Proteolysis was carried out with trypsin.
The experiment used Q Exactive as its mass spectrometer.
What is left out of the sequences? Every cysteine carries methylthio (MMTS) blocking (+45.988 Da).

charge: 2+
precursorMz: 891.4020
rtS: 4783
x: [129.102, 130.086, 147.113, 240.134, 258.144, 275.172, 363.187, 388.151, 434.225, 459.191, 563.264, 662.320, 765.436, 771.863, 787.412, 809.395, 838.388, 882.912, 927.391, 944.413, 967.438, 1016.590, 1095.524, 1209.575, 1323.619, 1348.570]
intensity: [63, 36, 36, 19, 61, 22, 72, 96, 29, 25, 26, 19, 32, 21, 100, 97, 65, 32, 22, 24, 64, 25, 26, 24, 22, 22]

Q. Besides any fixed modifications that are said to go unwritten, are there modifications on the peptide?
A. Yes; cyclisation to pyroglutamate on the N-terminus.

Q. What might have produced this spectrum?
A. (-17.03)-QEFANNKEFQEASEK
Assignment confidence: very high, 99%

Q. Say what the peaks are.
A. y1-H2O at 129.102, y1-NH3 at 130.086, y1 at 147.113, y2-H2O at 258.144, y3 at 363.187, b3 at 388.151, y4 at 434.225, b4 at 459.191, y5 at 563.264, y11++ at 662.320, y7 at 838.388, b8-NH3 at 927.391, b8 at 944.413, y8 at 967.438, y9 at 1095.524, y10 at 1209.575, y11 at 1323.619, b11 at 1348.570

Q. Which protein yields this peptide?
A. Tyrosine--tRNA ligase, cytoplasmic (TYS1, P36421), residues 339 to 353.

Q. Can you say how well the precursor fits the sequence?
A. Taking 891.4025 as the calculated m/z, the error equals -0.5 ppm.

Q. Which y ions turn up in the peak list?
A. y1, y3, y4, y5, y7, y8, y9, y10 and y11.